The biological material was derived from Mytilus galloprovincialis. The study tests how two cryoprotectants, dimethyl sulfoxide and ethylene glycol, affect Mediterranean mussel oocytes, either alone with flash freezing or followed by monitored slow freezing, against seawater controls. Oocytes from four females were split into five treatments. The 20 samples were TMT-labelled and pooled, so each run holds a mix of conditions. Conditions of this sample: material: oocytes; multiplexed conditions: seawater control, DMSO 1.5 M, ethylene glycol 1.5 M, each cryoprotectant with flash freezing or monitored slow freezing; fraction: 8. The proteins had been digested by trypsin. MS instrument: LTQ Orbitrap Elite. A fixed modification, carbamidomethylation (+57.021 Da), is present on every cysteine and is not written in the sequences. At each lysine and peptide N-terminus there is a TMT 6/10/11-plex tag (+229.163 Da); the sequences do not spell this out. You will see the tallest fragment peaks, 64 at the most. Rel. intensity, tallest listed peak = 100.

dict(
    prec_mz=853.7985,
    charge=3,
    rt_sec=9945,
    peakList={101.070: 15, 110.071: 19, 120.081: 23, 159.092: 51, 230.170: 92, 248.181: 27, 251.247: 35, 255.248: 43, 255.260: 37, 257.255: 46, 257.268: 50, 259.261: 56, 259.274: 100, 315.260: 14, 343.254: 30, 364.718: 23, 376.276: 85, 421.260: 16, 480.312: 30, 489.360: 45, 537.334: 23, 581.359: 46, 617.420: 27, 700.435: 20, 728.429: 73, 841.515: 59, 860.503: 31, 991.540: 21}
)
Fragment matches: 376.276 y1 +K, 489.360 y2 +I, 617.420 y3 +Q, 860.503 y5 +NE, 991.540 y6 +M, 343.254 b1 +L, 480.312 b2 +H, 581.359 b3 +T, 728.429 b4 +F, 364.718 b4^2+, 841.515 b5 +L, 421.260 b5^2+, 315.260 a1, 700.435 a4, 101.070 Q immonium, 110.071 H immonium, 120.081 F immonium, 159.092 W immonium, 230.170 intact tag
Proposed sequence: LHTFLQANLDWMNEQIK
Estimated confidence: 99%
Mods: only the fixed ones
Chemical formula: C111[13C]8H185N27[15N]2O31S
Calculated monoisotopic mass: 2558.3721 Da
Precursor mass error: +0.6 ppm
Backbone bonds with an ion: 10 of 16
Protein: Phospholipase B-like (MGAL_10B035338, A0A8B6CT34)
Organism: Mytilus galloprovincialis
Neutral mass: 2558.374 Da
Stretches of unproven order: Q6-W11, N13-E14